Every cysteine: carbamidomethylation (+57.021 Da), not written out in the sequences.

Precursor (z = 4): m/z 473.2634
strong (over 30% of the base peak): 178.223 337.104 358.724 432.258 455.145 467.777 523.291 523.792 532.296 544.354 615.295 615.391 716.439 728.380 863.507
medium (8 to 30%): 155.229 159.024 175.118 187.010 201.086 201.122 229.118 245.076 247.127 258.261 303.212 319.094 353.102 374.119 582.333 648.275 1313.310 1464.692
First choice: IKDEELVEAFTALQKR
Match confidence: high
Elemental formula: C84H140N22O27
Calculated mass: 1889.0258 Da
Error: -0.7 ppm
Matched intensity: 65%
Bonds covered: 10 of 15
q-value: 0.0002
Neutral mass: 1889.024 Da
Residues whose order the peaks leave open: I1-E5, L13-Q14
Fragment annotation: 175.12 = y1 | 303.21 = y2 | 544.35 = y4 | 615.39 = y5 | 716.44 = y6 | 358.72 = y6^2 | 863.51 = y7 | 432.26 = y7^2 | 467.78 = y8^2 | 532.30 = y9^2 | 615.30 = b5 | 728.38 = b6 | 523.29 = y9-18^2 | 201.09 = int EA | 201.12 = int VE-28 | 229.12 = int VE | 245.08 = int DE | 374.12 = int DEE

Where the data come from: Cleaved with trypsin. Acquired on Orbitrap Fusion Lumos with HCD.